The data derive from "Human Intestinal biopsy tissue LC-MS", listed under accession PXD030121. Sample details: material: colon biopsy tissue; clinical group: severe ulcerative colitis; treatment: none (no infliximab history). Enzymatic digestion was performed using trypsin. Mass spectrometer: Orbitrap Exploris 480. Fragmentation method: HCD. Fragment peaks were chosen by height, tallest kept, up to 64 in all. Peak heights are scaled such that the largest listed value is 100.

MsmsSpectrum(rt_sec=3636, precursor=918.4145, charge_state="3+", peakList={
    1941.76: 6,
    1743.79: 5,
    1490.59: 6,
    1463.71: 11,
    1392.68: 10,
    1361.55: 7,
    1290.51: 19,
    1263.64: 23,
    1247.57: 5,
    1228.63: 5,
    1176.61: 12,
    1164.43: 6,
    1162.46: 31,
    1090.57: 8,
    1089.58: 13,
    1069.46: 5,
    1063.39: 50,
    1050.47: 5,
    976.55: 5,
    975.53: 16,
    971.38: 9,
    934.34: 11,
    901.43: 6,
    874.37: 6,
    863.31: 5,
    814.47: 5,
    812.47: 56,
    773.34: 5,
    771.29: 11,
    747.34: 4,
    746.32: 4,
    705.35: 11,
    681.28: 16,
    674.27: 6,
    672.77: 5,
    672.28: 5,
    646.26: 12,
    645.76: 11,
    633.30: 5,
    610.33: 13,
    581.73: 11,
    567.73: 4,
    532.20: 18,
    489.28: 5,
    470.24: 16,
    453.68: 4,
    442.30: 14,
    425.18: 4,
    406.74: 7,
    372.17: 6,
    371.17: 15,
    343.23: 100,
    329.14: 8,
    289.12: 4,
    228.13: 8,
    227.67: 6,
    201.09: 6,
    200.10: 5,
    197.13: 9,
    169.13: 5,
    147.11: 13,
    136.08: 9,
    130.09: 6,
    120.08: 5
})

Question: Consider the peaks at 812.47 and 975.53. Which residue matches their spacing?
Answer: The two peaks differ by 163.06; this matches tyrosine (Y), residue mass 163.06.

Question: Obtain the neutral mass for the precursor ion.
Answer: 2752.222 Da, the result of (m/z minus 1.00728) times 3.

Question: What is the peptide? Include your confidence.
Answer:
#1 AESHWC(cam)YEVQAESSNYPC(cam)LVPVK (firm, 99%)

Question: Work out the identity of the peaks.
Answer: y3 (343.23), y7 (812.47), b8 (1063.39), b9 (1162.46), y11 (1263.64), b10 (1290.51), b8^2+ (532.20), int PC(cam)LV (470.24), y8 (975.53), b11^2+ (681.28), int PC(cam)L (371.17), y4 (442.30), y1 (147.11), y9 (1089.58), y10 (1176.61), b10^2+ isotope (646.26), y13 (1463.71), b10^2+ (645.76), b9^2+ (581.73), b7 (934.34), b6 (771.29), y12 (1392.68), b16^2+ (971.38), int VP (197.13), imm Y (136.08), int QAE (329.14), int VQ (228.13), y7^2+ (406.74), b11 (1361.55), b12 (1490.59), y16-H2O^2+ (901.43), b2 (201.09), b16 (1941.76), y1-NH3 (130.09), int VP-CO (169.13), b11-H2O^2+ (672.28), int QA (200.10), b11-NH3^2+ (672.77)